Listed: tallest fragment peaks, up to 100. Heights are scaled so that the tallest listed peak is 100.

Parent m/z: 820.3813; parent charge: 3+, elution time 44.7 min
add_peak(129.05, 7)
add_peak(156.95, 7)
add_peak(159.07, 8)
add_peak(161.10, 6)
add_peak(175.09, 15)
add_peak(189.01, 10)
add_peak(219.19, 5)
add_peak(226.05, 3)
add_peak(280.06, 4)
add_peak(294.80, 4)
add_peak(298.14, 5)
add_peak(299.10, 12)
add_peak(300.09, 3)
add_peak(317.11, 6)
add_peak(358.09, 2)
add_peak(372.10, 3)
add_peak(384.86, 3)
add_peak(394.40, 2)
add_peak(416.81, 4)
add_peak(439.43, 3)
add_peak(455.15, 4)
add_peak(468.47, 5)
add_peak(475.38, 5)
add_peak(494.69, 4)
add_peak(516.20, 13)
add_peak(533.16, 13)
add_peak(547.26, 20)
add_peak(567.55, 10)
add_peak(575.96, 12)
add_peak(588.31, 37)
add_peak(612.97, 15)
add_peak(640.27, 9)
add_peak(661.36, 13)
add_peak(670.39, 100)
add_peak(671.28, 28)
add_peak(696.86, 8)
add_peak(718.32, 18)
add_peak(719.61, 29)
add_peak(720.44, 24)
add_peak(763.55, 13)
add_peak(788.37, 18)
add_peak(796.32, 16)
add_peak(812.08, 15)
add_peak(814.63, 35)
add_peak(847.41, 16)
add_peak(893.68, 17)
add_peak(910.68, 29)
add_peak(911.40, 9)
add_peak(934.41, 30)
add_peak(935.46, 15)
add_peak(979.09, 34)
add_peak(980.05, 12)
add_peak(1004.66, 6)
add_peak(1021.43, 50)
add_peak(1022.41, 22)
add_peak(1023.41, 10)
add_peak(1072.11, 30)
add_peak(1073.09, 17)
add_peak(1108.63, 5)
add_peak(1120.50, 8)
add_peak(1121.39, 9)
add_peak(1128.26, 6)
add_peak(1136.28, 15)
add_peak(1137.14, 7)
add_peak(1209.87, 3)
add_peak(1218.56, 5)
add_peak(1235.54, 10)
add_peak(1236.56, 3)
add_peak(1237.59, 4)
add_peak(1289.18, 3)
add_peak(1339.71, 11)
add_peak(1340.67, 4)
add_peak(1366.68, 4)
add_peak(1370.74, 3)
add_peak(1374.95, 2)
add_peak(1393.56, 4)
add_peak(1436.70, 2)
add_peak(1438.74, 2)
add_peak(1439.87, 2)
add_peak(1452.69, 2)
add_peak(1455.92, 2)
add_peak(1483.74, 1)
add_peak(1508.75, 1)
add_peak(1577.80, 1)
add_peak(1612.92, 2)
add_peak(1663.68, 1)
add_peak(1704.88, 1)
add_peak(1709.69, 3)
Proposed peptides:
#1 STQWHRPSLMDVSSESDNNIR (99%)
Calculated monoisotopic mass: 2458.1295 Da
Precursor mass error: -3.0 ppm
Intensity explained: 60%
Backbone bonds with an ion: 14 of 20
Protein: E3 ubiquitin-protein ligase NEDD4-like (Nedd4l, Q8CFI0)
Species: Mus musculus
Measured neutral mass: 2458.122 Da
Order not fixed by the main ion series: S1-T2, P7-L9, S16-D17, N18-I20
Peak labels: 159.07 -> imm. W; 161.10 -> a2; 175.09 -> y1; 189.01 -> b2; 299.10 -> b3-H2O; 317.11 -> b3; 516.20 -> y4; 547.26 -> b9++; 612.97 -> b10++; 640.27 -> b5; 661.36 -> b11-H2O++; 670.39 -> b11++; 718.32 -> y6; 763.55 -> b13++; 796.32 -> b6; 814.63 -> precursor-H2O+++; 847.41 -> y7; 910.68 -> y16++; 934.41 -> y8; 935.46 -> y8 isotope; 979.09 -> y17++; 1021.43 -> y9; 1022.41 -> y9 isotope; 1072.11 -> y18++; 1120.50 -> y10; 1136.28 -> y19++; 1218.56 -> y11-NH3; 1235.54 -> y11; 1236.56 -> y11 isotope; 1339.71 -> b11; 1340.67 -> b11 isotope; 1366.68 -> y12; 1438.74 -> b12; 1439.87 -> b12 isotope; 1663.68 -> y15

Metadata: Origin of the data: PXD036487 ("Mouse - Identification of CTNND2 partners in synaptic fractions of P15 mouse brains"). The sample was sourced from Mus musculus. Sample details: strain: Swiss; material: brain synaptic membrane fraction; time: postnatal day 15. The digest was prepared with trypsin. MS/MS on Orbitrap Fusion, fragmentation by HCD. MS2 resolution: low (0.5 m/z tolerance).